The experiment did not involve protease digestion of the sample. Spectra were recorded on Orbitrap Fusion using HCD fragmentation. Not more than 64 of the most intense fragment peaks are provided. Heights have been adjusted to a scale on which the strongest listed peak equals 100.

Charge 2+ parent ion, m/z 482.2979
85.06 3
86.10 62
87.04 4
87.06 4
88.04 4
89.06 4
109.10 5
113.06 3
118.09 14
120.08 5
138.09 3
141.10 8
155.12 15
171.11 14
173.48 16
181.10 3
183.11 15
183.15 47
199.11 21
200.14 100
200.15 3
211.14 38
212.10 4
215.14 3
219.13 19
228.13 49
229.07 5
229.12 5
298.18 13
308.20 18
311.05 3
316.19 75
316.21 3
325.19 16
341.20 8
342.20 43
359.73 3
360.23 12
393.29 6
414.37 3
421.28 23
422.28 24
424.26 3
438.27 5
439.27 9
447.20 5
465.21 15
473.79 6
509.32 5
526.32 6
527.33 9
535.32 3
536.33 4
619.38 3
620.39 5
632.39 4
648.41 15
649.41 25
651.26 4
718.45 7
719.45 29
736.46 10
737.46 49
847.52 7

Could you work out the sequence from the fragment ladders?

A neutral mass of 962.581 Da follows from the precursor at m/z 482.2979 with charge 2+.

With water plus a proton (19.018) as the starting point, the y ladder from the C-terminus reads:
y1 118.09: +99.07 = V
y2 219.13: +101.04 = T
y3 316.19: +97.06 = P
y5 526.32: +210.13 = a gap that fits L/I + P (order open)
y7 736.46: +210.14 = a gap that fits L/I + P (order open)
What remains between the final y ion and the whole peptide (MH+)? 227.13 = a gap that fits A + R, or L/I + N, or Q + V (order open)

b ladder (N-terminus first), start = proton (1.007):
b2 228.13: +227.12 = a gap that fits A + R, or L/I + N, or Q + V (order open)
b3 325.19: +97.06 = P
b4 438.27: +113.08 = L/I
b5 535.32: +97.05 = P
b6 648.41: +113.09 = L/I
MH+ minus water minus the last b ion: 297.17 = a gap, not read here

Together the steps give [gap 227.12]PLPLPTV, with each open stretch written as its mass. L is written for L/I.

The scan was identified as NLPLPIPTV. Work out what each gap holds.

- NL: calculated 227.127, observed 227.12
Total: 962.580 Da calculated, 962.581 Da from the precursor.

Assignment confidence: 99%
Peak annotations: a2 200.14; y3 316.19; imm L/I 86.10; b2 228.13; internal LP-28 183.15; internal LP 211.14; internal LPLP 421.28; internal PT 199.11; y2 219.13; internal PLP 308.20; b3 325.19; b6 648.41; internal PT-28 171.11; y1 118.09; y3-18 298.18; y7 736.46; y7-18 718.45; y5 526.32; b4 438.27; a1 87.06; internal PLPIPT 619.38; internal PT-18 181.10; b5 535.32